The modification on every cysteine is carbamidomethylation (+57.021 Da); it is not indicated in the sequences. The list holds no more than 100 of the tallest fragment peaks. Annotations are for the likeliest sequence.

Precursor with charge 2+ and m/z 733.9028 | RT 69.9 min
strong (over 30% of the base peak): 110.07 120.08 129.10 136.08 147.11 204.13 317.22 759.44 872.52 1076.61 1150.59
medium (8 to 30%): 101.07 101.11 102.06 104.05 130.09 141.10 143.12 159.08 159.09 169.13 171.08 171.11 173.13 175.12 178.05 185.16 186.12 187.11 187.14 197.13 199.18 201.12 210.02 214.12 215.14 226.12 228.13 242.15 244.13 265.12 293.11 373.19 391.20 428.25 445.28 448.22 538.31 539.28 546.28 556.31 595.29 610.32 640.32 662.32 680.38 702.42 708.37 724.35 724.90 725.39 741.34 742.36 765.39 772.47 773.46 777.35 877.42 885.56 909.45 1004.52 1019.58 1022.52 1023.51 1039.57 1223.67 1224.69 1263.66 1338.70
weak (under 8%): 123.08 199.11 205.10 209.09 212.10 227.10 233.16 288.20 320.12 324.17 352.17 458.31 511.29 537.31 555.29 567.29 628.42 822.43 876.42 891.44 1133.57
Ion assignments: {"y1": 147.11, "y2": 204.13, "y3": 317.22, "y4": 445.28, "y7": 702.42, "y8": 759.44, "y9": 872.52, "y10": 1019.58, "y11": 1076.61, "y12": 1223.67, "y13": 1338.70, "b2": 244.13, "b3": 391.20, "b4": 448.22, "b5": 595.29, "b6": 708.37, "b7": 765.39, "b8": 822.43, "b9": 909.45, "b10": 1022.52, "b11": 1150.59, "b12": 1263.66, "y1-H2O": 129.10, "y1-NH3": 130.09, "y2-H2O": 186.12, "y2-NH3": 187.11, "y4-NH3": 428.25, "b2-H2O": 226.12, "b2-NH3": 227.10, "b3-H2O": 373.19, "b9-H2O": 891.44, "b10-H2O": 1004.52, "b11-NH3": 1133.57, "b11-NH3^2": 567.29, "a1": 101.11, "a6": 680.38, "p-H2O^2": 724.90, "p-NH3^2": 725.39, "internal-IG-CO": 143.12, "internal-IG": 171.11, "internal-SL-CO": 173.13, "internal-SL": 201.12, "internal-FG": 205.10, "internal-IGG": 228.13, "internal-LQ": 242.15, "internal-N[+0.9840]FG": 320.12, "internal-FGF": 352.17, "imm Q": 101.07, "imm F": 120.08}
Proposed sequence: KN[+0.9840]FGFIGGSLQIGK
How sure: 0.99
Modifications: deamidation on N2
Formula: C68H107N17O19
Calculated monoisotopic mass: 1465.7929 Da
Precursor error: -1.3 ppm
Matched intensity: 60%
Protein: Collagen alpha-6(VI) chain (COL6A6, A6NMZ7)
Taxon: Homo sapiens
Measured neutral mass: 1465.791 Da

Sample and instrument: Organism of origin: Homo sapiens. The sample: material: lung tissue; clinical group: adjacent non-malignant lung tissue; method: nanoLC-MS/MS, Q Exactive Plus, data-dependent, label-free. The peptides result from digestion with trypsin. Frag. method: HCD.